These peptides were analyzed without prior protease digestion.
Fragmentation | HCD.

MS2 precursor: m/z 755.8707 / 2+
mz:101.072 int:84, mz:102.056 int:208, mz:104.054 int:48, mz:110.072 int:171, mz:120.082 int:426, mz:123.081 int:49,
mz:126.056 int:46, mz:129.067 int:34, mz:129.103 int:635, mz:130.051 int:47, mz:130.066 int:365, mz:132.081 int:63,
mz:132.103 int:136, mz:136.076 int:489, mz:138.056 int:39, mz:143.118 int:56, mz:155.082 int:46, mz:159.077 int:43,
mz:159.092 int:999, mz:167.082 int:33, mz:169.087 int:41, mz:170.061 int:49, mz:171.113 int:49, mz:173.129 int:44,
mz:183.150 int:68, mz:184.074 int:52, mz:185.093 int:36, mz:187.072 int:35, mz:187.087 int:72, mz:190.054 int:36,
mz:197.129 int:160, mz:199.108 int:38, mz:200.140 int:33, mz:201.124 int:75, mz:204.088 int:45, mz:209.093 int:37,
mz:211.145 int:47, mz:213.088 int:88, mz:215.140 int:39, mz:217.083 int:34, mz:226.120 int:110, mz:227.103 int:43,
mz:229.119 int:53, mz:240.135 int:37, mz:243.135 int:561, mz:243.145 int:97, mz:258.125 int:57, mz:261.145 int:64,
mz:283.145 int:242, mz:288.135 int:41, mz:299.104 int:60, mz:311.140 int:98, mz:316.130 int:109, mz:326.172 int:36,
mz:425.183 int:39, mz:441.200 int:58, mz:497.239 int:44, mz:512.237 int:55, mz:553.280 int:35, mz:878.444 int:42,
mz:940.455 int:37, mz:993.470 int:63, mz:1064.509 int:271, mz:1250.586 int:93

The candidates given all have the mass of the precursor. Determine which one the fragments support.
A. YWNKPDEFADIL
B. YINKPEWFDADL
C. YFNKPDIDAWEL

C; YFNKPDIDAWEL.

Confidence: 0.99
Peaks accounted for: 159.09 = imm W, 243.14 = y2-H2O, 136.08 = imm Y, 120.08 = imm F, 1064.51 = b9, 283.15 = a2, 102.06 = imm E, 132.10 = y1, 316.13 = int(WE), 311.14 = b2, 243.15 = int(NK), 1250.59 = b10, 213.09 = int(PD), 201.12 = int(DI-CO), 261.15 = y2, 993.47 = b8, 441.20 = int(PDID), 258.13 = int(AW), 512.24 = int(PDIDA), 229.12 = int(DI), 497.24 = b8++, 159.08 = int(DA-CO), 878.44 = b7, 288.14 = int(WE-CO), 425.18 = b3, 326.17 = int(PDI), 185.09 = int(PD-CO), 553.28 = b4, 187.07 = int(DA)